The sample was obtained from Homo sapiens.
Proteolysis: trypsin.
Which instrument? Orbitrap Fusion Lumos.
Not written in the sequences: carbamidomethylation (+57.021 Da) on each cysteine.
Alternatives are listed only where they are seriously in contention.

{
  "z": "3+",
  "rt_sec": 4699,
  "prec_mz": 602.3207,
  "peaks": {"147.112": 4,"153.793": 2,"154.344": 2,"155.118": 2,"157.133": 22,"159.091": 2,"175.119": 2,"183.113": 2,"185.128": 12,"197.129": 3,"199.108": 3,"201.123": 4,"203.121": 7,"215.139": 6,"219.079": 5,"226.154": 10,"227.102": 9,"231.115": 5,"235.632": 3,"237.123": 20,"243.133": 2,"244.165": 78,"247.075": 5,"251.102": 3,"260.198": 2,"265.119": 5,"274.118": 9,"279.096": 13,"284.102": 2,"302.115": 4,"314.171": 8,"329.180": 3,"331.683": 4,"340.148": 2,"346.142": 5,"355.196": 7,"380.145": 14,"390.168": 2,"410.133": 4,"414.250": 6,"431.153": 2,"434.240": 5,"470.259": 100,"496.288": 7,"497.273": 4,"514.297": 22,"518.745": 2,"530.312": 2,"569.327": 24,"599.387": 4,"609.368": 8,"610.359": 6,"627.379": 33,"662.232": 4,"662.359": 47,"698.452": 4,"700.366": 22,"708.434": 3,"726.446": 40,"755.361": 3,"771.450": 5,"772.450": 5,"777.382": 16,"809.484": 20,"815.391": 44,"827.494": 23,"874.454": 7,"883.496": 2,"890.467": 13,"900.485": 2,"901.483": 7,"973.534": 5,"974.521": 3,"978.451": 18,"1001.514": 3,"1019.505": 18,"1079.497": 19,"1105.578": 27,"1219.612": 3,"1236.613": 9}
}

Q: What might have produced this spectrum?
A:
#1 KGINTLVTYDMVPEPK	0.99

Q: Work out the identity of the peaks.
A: 470.259 y4, 244.165 y2, 815.391 y7, 726.446 b7, 627.379 b6, 1105.578 b10, 569.327 y5, 827.494 b8, 700.366 y6, 514.297 b5, 237.123 int TY-CO, 809.484 b8-H2O, 1079.497 y9, 978.451 y8, 380.145 int TYD, 279.096 int YD, 226.154 y2-H2O, 1236.613 b11, 227.102 int PE, 609.368 b6-H2O, 355.196 y3-H2O, 496.288 b5-H2O, 203.121 int MV-CO, 610.359 b6-NH3, 215.139 int TL, 414.250 b8 2+, 265.119 int TY, 219.079 int DM-CO, 247.075 int DM, 973.534 b9-NH3, 346.142 int DMV, 231.115 int MV, 497.273 b5-NH3, 147.112 y1, 698.452 a7, 201.123 int VT, 599.387 a6, 410.133 int YDM, 708.434 b7-H2O, 235.632 y4 2+, 251.102 int YD-CO, 1219.612 b11-NH3, 199.108 int PE-CO, 329.180 int INT, 197.129 int VP, 183.113 int VT-H2O

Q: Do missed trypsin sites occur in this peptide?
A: 1; cleavage was missed after K1.